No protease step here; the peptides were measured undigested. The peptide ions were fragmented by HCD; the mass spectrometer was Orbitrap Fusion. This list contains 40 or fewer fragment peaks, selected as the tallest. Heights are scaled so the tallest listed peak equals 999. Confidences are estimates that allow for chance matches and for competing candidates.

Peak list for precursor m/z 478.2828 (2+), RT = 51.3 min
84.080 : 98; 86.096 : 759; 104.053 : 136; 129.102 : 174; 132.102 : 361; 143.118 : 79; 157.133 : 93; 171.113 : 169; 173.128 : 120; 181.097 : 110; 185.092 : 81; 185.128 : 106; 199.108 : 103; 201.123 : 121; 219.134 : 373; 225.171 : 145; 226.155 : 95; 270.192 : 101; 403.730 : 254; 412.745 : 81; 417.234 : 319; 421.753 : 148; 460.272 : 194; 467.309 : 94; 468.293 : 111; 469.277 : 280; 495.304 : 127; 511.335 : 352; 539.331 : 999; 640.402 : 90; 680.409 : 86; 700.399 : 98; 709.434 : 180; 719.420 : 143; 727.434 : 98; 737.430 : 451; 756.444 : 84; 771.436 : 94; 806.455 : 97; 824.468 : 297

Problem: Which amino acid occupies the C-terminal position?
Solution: Leucine or isoleucine [L/I].

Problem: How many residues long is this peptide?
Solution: Peptide length = 9 residues.

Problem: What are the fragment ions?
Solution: [(132.102, "y1 +L"), (219.134, "y2 +S"), (417.234, "y4 +PT"), (270.192, "b2 +RL"), (468.293, "b4 +PT"), (539.331, "b5 +A"), (737.430, "b7 +PT"), (824.468, "b8 +S"), (201.123, "y2-H2O"), (719.420, "b7-H2O"), (806.455, "b8-H2O"), (403.730, "b8-H2O++"), (511.335, "a5"), (709.434, "a7"), (469.277, "precursor-H2O++"), (171.113, "int PT-CO"), (181.097, "int PT-H2O"), (199.108, "int PT"), (86.096, "Imm-L/I")]

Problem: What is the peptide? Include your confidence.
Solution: RLPTAPTSL
Assignment confidence: very strong, 99%

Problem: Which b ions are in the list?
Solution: b2, b4, b5, b7 and b8.

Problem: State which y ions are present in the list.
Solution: y1, y2 and y4.

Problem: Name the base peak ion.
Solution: The peak at m/z 539.331 is assigned to b5, which represents the first 5 residues (RLPTA), charge 1+.